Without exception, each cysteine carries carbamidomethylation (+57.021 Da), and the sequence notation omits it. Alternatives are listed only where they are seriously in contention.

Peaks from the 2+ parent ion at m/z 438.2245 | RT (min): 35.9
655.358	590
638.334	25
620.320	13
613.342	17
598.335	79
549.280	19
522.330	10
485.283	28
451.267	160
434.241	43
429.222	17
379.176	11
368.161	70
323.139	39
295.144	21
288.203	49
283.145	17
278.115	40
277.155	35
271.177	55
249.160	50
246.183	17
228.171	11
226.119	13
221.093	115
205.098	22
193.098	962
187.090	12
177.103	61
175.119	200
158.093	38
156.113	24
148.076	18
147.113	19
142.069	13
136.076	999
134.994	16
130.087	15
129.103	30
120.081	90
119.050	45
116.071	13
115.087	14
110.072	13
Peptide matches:
* GYGFYLR (very high)
Modifications: none; Error: +0.8 ppm; Share of listed intensity explained: 89%; Bond coverage: 5 of 6
Fragment matches: 120.081: F immonium, 136.076: Y immonium, 158.093: y1-NH3+, 175.119: y1+, 177.103: int. GF-CO, 193.098: a2+, 205.098: int. GF, 221.093: b2+, 249.160: int. YL-CO, 271.177: y2-NH3+, 277.155: int. YL, 278.115: b3+, 288.203: y2+, 368.161: int. YGF, 429.222: prec-H2O++, 434.241: y3-NH3+, 451.267: y3+, 598.335: y4+, 638.334: y5-NH3+, 655.358: y5+

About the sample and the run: The sample analysed here came from Homo sapiens. The peptide ions were fragmented by HCD.